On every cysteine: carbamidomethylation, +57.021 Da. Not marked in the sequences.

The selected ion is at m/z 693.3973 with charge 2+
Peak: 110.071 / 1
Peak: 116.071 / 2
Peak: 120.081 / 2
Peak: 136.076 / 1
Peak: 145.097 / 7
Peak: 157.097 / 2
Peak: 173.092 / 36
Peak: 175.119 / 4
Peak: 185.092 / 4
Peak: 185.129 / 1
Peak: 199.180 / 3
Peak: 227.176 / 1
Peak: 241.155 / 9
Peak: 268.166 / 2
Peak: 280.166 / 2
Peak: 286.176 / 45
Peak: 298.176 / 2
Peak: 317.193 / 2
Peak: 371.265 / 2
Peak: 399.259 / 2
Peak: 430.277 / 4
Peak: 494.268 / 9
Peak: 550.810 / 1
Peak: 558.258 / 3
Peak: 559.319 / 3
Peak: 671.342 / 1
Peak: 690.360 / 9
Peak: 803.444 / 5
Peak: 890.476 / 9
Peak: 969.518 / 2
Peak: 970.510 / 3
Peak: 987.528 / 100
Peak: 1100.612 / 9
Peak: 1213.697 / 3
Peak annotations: y1 (175.119) | y3 (317.193) | y4 (430.277) | y5 (559.319) | y6 (690.360) | y7 (803.444) | y8 (890.476) | y9 (987.528) | y9++ (494.268) | y10 (1100.612) | y10++ (550.810) | y11 (1213.697) | b2 (173.092) | b3 (286.176) | b4 (399.259) | y9-H2O (969.518) | y9-NH3 (970.510) | b3-H2O (268.166) | a2 (145.097) | a4 (371.265) | int(PS-CO) (157.097) | int(PS) (185.092) | int(AL) (185.129) | int(LL-CO) (199.180) | int(LL) (227.176) | int(LPS-H2O) (280.166) | int(LPS) (298.176) | int(PSIME) (558.258) | int(PSIMEI) (671.342)
Sequence: TALLPSIMEIAAR
Probability correct: 99%
Alternative assignments: none
PTMs: none
Chemical formula: C61H108N16O18S
Calculated mass: 1384.7748 Da
Precursor error: +3.8 ppm
Matched intensity: 95%
Observed mass: 1384.780 Da

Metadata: Protease used: trypsin. The spectra come from Orbitrap Exploris 480, and fragmentation was by HCD.